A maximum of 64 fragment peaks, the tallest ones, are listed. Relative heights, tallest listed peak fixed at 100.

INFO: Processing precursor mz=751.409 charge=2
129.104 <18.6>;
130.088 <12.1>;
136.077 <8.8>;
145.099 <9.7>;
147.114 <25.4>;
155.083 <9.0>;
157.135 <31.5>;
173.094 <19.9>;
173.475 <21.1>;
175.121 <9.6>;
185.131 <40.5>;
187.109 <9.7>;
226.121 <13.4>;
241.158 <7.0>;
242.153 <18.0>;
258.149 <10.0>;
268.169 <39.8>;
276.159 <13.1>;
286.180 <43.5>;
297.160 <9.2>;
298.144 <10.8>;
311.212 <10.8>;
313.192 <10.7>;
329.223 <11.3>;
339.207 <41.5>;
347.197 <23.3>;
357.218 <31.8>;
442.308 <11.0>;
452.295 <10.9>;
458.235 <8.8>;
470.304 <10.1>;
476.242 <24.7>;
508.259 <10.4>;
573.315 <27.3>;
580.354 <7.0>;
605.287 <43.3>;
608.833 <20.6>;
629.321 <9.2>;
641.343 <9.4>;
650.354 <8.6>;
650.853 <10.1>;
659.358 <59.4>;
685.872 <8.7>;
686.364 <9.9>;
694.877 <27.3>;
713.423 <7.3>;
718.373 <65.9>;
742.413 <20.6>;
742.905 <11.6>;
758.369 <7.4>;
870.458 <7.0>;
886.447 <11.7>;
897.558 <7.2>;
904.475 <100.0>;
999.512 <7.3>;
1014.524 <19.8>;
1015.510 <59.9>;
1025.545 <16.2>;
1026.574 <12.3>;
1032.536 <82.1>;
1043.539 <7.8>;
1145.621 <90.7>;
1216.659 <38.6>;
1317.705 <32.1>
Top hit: LATALQK[Carboxymethyl]LEEAEK - 75%; alternatively something else - 25%
Ions assigned: 129.104 y_1-H2O | 130.088 y_1-NH3 | 145.099 int. AT-CO | 147.114 y_1 | 155.083 int. AT-H2O | 157.135 a_2 | 173.094 int. AT | 185.131 b_2 | 242.153 int. LQ | 258.149 y_2-H2O | 268.169 b_3-H2O | 276.159 y_2 | 286.180 b_3 | 313.192 int. ALQ | 329.223 a_4 | 339.207 b_4-H2O | 347.197 y_3 | 357.218 b_4 | 442.308 a_5 | 452.295 b_5-H2O | 458.235 y_4-H2O | 470.304 b_5 | 476.242 y_4 | 508.259 y_8-NH3 2+ | 573.315 y_9 2+ | 580.354 b_6-H2O | 605.287 y_5 | 608.833 y_10 2+ | 650.354 y_11-H2O 2+ | 650.853 y_11-H2O 2+ isotope | 659.358 y_11 2+ | 685.872 y_12-H2O 2+ | 686.364 y_12-NH3 2+ | 694.877 y_12 2+ | 718.373 y_6 | 742.413 p-H2O 2+ | 742.905 p-NH3 2+ | 897.558 b_8 | 904.475 y_7 | 1014.524 y_8-H2O | 1015.510 y_8-NH3 | 1032.536 y_8 | 1145.621 y_9 | 1216.659 y_10 | 1317.705 y_11

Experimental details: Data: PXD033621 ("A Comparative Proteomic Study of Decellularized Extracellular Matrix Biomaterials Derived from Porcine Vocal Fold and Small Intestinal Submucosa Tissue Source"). Source organism: Sus scrofa. Experimental condition: material: small intestinal submucosa; treatment: decellularized (commercial). Protease: trypsin. The measurements were made on Orbitrap Fusion.